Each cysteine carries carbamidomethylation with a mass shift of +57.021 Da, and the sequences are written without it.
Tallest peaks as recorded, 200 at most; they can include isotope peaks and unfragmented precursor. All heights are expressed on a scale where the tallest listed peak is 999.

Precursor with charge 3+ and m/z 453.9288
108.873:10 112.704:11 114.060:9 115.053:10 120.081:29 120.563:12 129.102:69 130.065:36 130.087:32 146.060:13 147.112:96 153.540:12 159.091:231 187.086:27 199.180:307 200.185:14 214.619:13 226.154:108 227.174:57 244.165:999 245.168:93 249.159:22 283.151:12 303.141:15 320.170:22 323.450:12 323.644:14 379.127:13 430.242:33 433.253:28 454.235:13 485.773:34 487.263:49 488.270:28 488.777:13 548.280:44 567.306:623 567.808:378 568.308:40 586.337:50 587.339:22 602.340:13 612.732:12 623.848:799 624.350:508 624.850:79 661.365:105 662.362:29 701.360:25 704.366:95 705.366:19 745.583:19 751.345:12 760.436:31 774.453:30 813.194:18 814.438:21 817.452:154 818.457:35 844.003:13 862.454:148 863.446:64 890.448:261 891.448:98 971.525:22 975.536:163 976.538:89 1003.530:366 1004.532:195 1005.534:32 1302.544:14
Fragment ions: 147.11: y1 +K, 244.17: y2 +P, 430.24: y3 +W, 487.26: y4 +G, 586.34: y5 +V, 701.36: y6 +D, 814.44: y7 +L, 485.77: y8²⁺ +R, 567.31: y9²⁺ +Y, 623.85: y10²⁺ +L, 227.17: b2 +IL, 774.45: b6, 129.10: y1-H2O, 130.09: y1-NH3, 226.15: y2-H2O, 199.18: a2, 320.17: int. YR, 433.25: int. LYR, 548.28: int. YRLD, 159.09: immonium W, 200.19: a2 13C, 245.17: y2 13C, 488.27: y4 13C, 567.81: y9²⁺ 13C, 568.31: y9²⁺ 13C2, 587.34: y5 13C, 624.35: y10²⁺ 13C, 624.85: y10²⁺ 13C2
Peptide: ILYRLDVGWPK 99%
Modified residues: none
Formula: C66H102N16O15
Precursor error: -4.8 ppm
Backbone bonds with an ion: 10 of 10
From protein: NHL repeat-containing protein 3 (NHLRC3, Q5JS37)
Position in protein: 44-54
Protein's organism: Homo sapiens
Measured neutral mass: 1358.765 Da

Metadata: Source species: Homo sapiens. The protease used was trypsin. Tandem mass spectra were obtained by HCD.